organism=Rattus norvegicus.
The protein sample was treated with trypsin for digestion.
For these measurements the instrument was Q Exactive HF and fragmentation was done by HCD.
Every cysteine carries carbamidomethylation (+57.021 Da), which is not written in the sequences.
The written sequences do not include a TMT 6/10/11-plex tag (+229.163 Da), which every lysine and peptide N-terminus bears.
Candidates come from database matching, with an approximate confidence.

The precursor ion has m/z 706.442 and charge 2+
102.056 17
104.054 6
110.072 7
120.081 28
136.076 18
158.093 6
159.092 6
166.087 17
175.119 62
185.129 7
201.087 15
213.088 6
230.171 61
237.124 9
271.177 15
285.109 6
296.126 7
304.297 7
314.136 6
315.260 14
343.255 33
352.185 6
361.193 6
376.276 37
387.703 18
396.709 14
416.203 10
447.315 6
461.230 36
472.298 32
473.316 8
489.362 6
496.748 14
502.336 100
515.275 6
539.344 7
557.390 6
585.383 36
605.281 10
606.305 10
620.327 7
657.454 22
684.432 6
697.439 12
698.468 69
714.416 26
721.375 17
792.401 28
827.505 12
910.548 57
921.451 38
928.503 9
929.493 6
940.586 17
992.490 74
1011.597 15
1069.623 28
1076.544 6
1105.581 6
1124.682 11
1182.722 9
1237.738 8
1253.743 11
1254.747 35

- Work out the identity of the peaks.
  102.056 → Imm-E
158.093 → y_1-NH3
175.119 → y_1
213.088 → PD internal
230.171 → intact tag
271.177 → y_2-NH3
296.126 → PDT-H2O internal
314.136 → PDT internal
315.260 → a_1
343.255 → b_1
472.298 → b_2
502.336 → y_4
557.390 → a_3
585.383 → b_3
697.439 → prec-H2O²⁺
698.468 → b_4
714.416 → y_6
827.505 → y_7
910.548 → b_6
940.586 → y_8
1011.597 → b_7
1069.623 → y_9
1124.682 → b_8

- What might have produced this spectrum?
  1. LELLPDTLLR (confident, 99%)

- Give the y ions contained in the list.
  y1, y4, y6, y7, y8 and y9.

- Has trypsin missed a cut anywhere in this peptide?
  No missed sites.